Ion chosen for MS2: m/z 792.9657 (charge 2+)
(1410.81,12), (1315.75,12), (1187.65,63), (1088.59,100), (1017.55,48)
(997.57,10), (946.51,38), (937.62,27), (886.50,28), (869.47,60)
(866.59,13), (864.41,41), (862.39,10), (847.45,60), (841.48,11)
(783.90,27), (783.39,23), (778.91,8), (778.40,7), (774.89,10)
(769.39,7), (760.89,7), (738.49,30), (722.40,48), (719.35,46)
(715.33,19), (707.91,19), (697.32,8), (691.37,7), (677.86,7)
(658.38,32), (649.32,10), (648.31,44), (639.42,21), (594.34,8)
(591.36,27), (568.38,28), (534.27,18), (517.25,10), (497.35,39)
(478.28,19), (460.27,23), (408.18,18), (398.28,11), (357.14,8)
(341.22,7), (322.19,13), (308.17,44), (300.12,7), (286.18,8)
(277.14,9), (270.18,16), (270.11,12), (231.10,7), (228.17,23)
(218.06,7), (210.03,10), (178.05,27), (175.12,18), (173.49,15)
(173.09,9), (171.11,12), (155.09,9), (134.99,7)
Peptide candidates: {"GIVKVAAVKAPGFGDR": 0.99}
Modified residues: none; Elemental formula: C72H121N21O19; Monoisotopic mass: 1583.9148 Da; Explained intensity: 53%; Backbone bonds with an ion: 10 of 15; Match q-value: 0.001; Neutral mass: 1583.917 Da; Residues whose order the peaks leave open: G1-I2, P11-D15
Explained peaks:
m/z 171.11: b2
m/z 175.12: y1
m/z 228.17: int VK
m/z 270.18: b3
m/z 341.22: int VAAV
m/z 398.28: b4
m/z 497.35: b5
m/z 568.38: b6
m/z 594.34: y12++
m/z 639.42: b7
m/z 648.31: y6
m/z 658.38: y13++
m/z 707.91: y14++
m/z 719.35: y7
m/z 738.49: b8
m/z 847.45: y8
m/z 866.59: b9
m/z 937.62: b10
m/z 946.51: y9
m/z 1017.55: y10
m/z 1088.59: y11
m/z 1187.65: y12
m/z 1315.75: y13
m/z 1410.81: b15

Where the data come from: For digestion, trypsin was used. Ion dissociation was performed by HCD.